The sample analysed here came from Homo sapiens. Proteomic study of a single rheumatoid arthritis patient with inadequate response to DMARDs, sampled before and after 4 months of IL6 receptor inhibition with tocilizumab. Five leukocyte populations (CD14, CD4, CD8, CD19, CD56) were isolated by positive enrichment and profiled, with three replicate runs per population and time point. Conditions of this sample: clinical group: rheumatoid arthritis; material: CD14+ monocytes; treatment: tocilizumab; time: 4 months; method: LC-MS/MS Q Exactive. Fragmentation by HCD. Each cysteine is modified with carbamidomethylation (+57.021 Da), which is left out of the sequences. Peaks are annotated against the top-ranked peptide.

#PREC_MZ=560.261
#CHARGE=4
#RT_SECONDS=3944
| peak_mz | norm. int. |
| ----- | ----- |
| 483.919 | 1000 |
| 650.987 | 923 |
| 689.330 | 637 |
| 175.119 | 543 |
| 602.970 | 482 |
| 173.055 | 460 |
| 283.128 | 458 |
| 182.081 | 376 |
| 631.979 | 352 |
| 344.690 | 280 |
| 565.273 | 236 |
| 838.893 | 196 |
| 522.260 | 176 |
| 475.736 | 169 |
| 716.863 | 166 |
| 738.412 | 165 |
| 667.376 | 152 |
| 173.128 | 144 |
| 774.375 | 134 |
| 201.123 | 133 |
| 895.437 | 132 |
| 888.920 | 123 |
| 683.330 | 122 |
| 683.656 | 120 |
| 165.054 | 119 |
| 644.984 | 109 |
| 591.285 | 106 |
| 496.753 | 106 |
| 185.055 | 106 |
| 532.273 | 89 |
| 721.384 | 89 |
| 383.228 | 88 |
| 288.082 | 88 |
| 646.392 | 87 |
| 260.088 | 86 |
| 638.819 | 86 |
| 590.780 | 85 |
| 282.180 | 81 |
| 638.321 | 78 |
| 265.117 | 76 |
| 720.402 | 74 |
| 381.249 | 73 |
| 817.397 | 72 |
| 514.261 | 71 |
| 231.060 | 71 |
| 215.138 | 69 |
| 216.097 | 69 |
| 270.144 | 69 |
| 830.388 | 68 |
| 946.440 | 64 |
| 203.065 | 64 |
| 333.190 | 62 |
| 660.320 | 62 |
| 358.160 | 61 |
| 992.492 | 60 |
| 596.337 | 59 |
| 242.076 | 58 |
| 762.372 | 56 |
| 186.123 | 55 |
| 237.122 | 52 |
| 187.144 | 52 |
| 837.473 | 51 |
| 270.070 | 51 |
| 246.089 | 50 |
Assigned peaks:
mz,ion
175.12,y1
532.27,y4
344.69,y5++
475.74,y7++
590.78,y9++
483.92,y11+++
522.26,y12+++
565.27,y13+++
602.97,y14+++
631.98,y15+++
650.99,y16+++
689.33,y17+++
173.06,b2
288.08,b3
514.26,y4-H2O
660.32,y10-NH3++
716.86,y11-NH3++
774.38,y12-NH3++
838.89,y13-NH3++
895.44,y14-NH3++
270.07,b3-H2O
260.09,a3
173.13,int(SL-CO)
201.12,int(SL)
203.07,int(DD-CO)
231.06,int(DD)
358.16,int(LED)
591.29,y9++ iso1
Peptide candidates:
* GDDGSLEDIRTEFDREIDR [confident]
Molecular formula: C91H144N28O38; Explained intensity: 66%; Bonds covered: 12 of 18; Protein match: Hexokinase-1 (HK1, P19367); Position in protein: 265-283; Species: Homo sapiens; Residues whose order the peaks leave open: G1-D2, I9-R10, T11-E12, F13-D14, E16-D18